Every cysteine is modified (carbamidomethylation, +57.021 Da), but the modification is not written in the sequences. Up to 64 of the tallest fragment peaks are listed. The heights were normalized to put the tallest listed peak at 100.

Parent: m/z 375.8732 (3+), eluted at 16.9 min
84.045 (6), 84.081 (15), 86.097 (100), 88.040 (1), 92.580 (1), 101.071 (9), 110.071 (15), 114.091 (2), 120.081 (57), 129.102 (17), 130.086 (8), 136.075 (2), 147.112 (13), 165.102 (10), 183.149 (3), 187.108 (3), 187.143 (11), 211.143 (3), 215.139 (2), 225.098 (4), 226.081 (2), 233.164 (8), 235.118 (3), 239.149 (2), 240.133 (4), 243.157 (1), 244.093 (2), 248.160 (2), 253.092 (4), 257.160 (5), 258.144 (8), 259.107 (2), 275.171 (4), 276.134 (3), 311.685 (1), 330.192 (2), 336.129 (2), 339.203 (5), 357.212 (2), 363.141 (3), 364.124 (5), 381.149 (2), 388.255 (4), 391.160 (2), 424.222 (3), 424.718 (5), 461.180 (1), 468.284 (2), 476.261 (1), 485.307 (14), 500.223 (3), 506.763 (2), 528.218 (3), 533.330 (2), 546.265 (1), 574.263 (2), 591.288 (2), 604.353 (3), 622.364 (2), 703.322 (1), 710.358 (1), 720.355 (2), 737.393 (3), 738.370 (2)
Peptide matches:
1. IFQDHPLQK, almost certain, 99%
Calculated monoisotopic mass: 1124.5978 Da
Bond coverage: 7 of 8
Observed mass: 1124.598 Da
Fragment matches: {"147.112": "y1", "275.171": "y2", "388.255": "y3", "485.307": "y4", "243.157": "y4^2", "622.364": "y5", "311.685": "y5^2", "737.393": "y6", "506.763": "y8^2", "129.102": "y1-H2O", "130.086": "y1-NH3", "257.160": "y2-H2O", "258.144": "y2-NH3", "468.284": "y4-NH3", "424.222": "y7-H2O^2", "424.718": "y7-NH3^2", "233.164": "a2", "183.149": "int(PL-CO)", "211.143": "int(PL)", "225.098": "int(DH-CO)", "235.118": "int(HP)", "244.093": "int(QD)", "253.092": "int(DH)", "276.134": "int(FQ)", "339.203": "int(PLQ)", "381.149": "int(QDH)", "391.160": "int(FQD)", "476.261": "int(HPLQ)", "528.218": "int(FQDH)", "84.045": "Imm-Q-NH3", "84.081": "Imm-K-NH3", "86.097": "Imm-L/I", "88.040": "Imm-D", "101.071": "Imm-Q", "110.071": "Imm-H", "120.081": "Imm-F"}

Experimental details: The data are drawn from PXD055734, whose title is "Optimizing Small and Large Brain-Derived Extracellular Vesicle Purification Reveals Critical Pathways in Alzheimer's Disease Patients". The sample was taken from Homo sapiens. Experimental condition: material: brain-derived extracellular vesicles (prefrontal cortex, post-mortem); clinical group: Alzheimer's disease; extract: enriched-large extracellular vesicles; brain dissociation enzyme: collagenase. The protein sample was treated with trypsin for digestion. Peptides were fragmented with HCD and the spectra were recorded on Q Exactive.